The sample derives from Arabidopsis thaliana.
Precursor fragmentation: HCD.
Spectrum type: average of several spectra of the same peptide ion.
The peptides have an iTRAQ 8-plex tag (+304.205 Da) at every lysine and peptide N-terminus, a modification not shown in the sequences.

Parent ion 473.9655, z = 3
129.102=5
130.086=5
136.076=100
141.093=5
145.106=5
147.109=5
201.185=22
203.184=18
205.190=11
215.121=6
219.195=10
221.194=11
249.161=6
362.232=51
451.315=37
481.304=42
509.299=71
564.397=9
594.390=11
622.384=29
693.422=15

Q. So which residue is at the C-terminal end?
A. Lysine [K].

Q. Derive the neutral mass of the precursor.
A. 1418.875 Da, which is the difference m/z − 1.00728 multiplied by 3.

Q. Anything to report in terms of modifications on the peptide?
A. None to report.

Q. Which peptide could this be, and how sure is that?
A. GFIAYIK
Reliability: 0.99
Not ruled out: -

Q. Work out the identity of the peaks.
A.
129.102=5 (n/a)
130.086=5 (n/a)
136.076=100 (imm Y)
141.093=5 (n/a)
145.106=5 (n/a)
147.109=5 (n/a)
201.185=22 (n/a)
203.184=18 (n/a)
205.190=11 (n/a)
215.121=6 (n/a)
219.195=10 (n/a)
221.194=11 (n/a)
249.161=6 (n/a)
362.232=51 (b1)
451.315=37 (y1)
481.304=42 (a2)
509.299=71 (b2)
564.397=9 (y2)
594.390=11 (a3)
622.384=29 (b3)
693.422=15 (b4)